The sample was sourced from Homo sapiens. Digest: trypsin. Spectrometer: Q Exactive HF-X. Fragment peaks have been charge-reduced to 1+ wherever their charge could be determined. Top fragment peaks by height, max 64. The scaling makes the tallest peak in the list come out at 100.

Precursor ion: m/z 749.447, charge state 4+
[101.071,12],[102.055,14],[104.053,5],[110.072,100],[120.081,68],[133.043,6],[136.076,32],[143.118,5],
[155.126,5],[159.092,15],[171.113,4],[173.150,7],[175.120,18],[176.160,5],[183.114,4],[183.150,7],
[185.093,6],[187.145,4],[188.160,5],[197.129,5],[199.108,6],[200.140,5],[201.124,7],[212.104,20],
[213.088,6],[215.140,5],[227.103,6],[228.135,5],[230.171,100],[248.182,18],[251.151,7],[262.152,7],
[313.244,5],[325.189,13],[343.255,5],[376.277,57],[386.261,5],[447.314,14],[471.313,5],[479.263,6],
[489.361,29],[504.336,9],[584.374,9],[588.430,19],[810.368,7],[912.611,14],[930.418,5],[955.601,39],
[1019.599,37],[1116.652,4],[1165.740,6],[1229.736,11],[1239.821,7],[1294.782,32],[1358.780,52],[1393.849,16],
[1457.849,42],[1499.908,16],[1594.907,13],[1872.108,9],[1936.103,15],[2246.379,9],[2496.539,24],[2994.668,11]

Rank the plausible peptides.
(+229.16)-K(+229.16)GM(+15.99)LDPLEVHLLDFPNIVIK(+229.16)
Certainty: 98%

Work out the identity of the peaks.
102.055: immonium E | 104.053: immonium M | 110.072: immonium H | 120.081: immonium F | 185.093: int. DP-28 | 200.140: int. NI-28 | 212.104: int. PN | 213.088: int. DP | 228.135: int. NI | 230.171: cleaved tag | 251.151: int. HL | 325.189: int. PNI | 376.277: y1 | 479.263: int. LEVH | 489.361: y2 | 588.430: y3 | 912.611: y6 | 955.601: b5-64 | 1019.599: b5 | 1116.652: b6 | 1165.740: b7-64 | 1229.736: b7 | 1294.782: b8-64 | 1358.780: b8 | 1393.849: b9-64 | 1457.849: b9 | 1594.907: b10 | 1872.108: b13-64 | 1936.103: b13

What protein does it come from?
Pre-mRNA-processing-splicing factor 8 (PRPF8, Q6P2Q9), residues 1866 to 1885.

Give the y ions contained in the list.
y1, y2, y3 and y6.

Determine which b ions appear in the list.
b5, b6, b7, b8, b9, b10 and b13.

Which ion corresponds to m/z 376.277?
At m/z 376.277: y1, corresponding to the last residue (K), charge 1+.